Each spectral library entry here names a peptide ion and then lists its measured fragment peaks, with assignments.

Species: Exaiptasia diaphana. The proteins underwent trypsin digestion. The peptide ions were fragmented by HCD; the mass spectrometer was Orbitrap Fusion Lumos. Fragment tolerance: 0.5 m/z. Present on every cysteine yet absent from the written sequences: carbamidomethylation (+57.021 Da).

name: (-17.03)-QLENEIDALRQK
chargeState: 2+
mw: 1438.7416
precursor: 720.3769
mz: [120.18, 129.08, 130.11, 136.13, 143.07, 147.12, 159.12, 173.14, 175.13, 177.16, 183.11, 185.17, 186.17, 187.17, 197.17, 199.10, 201.16, 215.14, 216.17, 217.16, 225.13, 226.16, 227.15, 228.25, 229.19, 240.16, 242.19, 243.20, 244.19, 245.19, 258.16, 262.19, 290.23, 298.14, 329.21, 342.11, 354.24, 355.24, 373.16, 385.34, 422.32, 423.21, 426.25, 428.36, 431.31, 440.32, 451.31, 456.25, 457.31, 468.30, 469.29, 472.30, 474.24, 478.03, 487.26, 526.38, 535.40, 537.45, 543.78, 544.52, 565.53, 569.39, 579.32, 586.28, 597.38, 598.39, 599.49, 602.43, 605.53, 615.45, 616.49, 632.52, 656.33, 665.43, 683.43, 694.33, 699.48, 700.46, 703.38, 711.71, 712.49, 713.47, 730.51, 731.44, 769.41, 770.44, 790.34, 826.57, 828.50, 843.61, 844.53, 852.65, 954.59, 972.63, 973.53, 991.58, 992.52, 1086.62, 1105.69, 1165.69]
abundance: [65, 71, 28, 38, 17, 27, 46, 14, 18, 15, 17, 23, 19, 28, 31, 16, 19, 22, 13, 14, 24, 35, 14, 13, 15, 19, 16, 13, 82, 22, 20, 20, 14, 16, 14, 14, 19, 16, 17, 26, 13, 16, 13, 13, 25, 15, 14, 13, 13, 31, 18, 14, 14, 18, 21, 17, 17, 13, 29, 25, 13, 14, 18, 16, 64, 21, 22, 16, 14, 62, 20, 13, 15, 14, 14, 13, 18, 16, 13, 30, 29, 21, 100, 36, 38, 17, 15, 13, 22, 74, 35, 13, 13, 27, 13, 16, 13, 17, 18, 17]
ion: [null, null, null, null, null, "y1", null, null, null, null, null, null, null, null, "a2", null, null, null, null, null, "b2", null, null, null, null, null, null, null, null, null, null, null, null, null, null, null, "b3", null, null, null, "y7^2", null, null, null, "y3", "a4", "b4-NH3", null, null, "b4", null, null, null, null, null, "y4-H2O", null, null, null, "y4", null, "a5", "b5-H2O", null, "b5", "b5 M+1", null, null, null, "y5", "y5 M+1", null, null, null, null, null, null, null, null, "precursor-H2O^2", null, null, "y6", "y6 M+1", null, null, null, "y7-NH3", null, "y7", "y7 M+1", null, "y8-H2O", "y8", "y8 M+1", "b9-H2O", null, "y9", null, "b10"]
Conf.: 99%

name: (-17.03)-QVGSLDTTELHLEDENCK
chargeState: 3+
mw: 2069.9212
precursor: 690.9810
mz: [117.08, 120.10, 129.16, 130.14, 136.09, 143.11, 147.08, 159.02, 171.13, 173.12, 175.12, 183.12, 185.14, 187.13, 189.15, 199.14, 201.18, 211.14, 215.16, 217.13, 231.10, 235.16, 240.21, 242.17, 243.15, 244.14, 245.13, 288.25, 314.21, 327.36, 337.25, 338.19, 355.17, 421.29, 422.28, 429.26, 447.34, 450.32, 498.42, 514.54, 522.93, 550.34, 565.34, 579.45, 600.46, 606.32, 612.45, 613.45, 618.42, 626.54, 635.33, 636.37, 640.34, 644.12, 646.30, 655.46, 662.26, 663.39, 672.37, 673.33, 674.25, 677.39, 694.49, 712.09, 726.54, 730.41, 744.94, 745.60, 760.27, 761.35, 762.35, 763.56, 778.49, 784.56, 793.62, 794.43, 795.48, 802.58, 803.47, 810.52, 817.37, 820.64, 826.48, 835.50, 836.57, 849.66, 857.69, 858.74, 859.72, 892.72, 907.44, 908.39, 917.64, 918.55, 926.87, 927.59, 965.51, 1044.51, 1045.57, 1121.65]
abundance: [26, 54, 74, 42, 49, 30, 33, 23, 25, 21, 26, 44, 28, 31, 41, 18, 24, 29, 24, 25, 18, 18, 21, 21, 19, 18, 18, 20, 20, 29, 52, 18, 44, 21, 20, 18, 18, 19, 18, 22, 37, 21, 20, 30, 17, 21, 25, 20, 19, 18, 17, 21, 18, 24, 19, 18, 18, 21, 21, 28, 22, 18, 33, 17, 17, 24, 32, 30, 19, 18, 24, 19, 18, 25, 28, 27, 19, 100, 22, 18, 25, 21, 18, 42, 27, 20, 31, 39, 24, 19, 45, 20, 20, 24, 63, 35, 19, 43, 23, 19]
ion: [null, null, "y1-H2O", null, null, null, "y1", null, null, null, null, "a2", null, null, null, null, null, "b2", null, null, null, null, "a3", null, null, null, null, null, null, null, "b4-H2O", null, "b4", "y3", null, null, null, "b5-H2O", null, "b10^2", "y8^2", "y4", "b6-H2O", "y9^2", null, null, null, null, null, null, null, null, null, "y10^2", null, null, null, null, null, null, null, null, "y11^2", null, null, null, "y12^2", null, null, null, null, null, null, null, null, null, null, "y13^2", null, null, null, null, null, null, null, null, null, "y14^2", null, null, "y7", "y7 M+1", null, null, null, null, null, "y8", "y8 M+1", null]
Conf.: 99%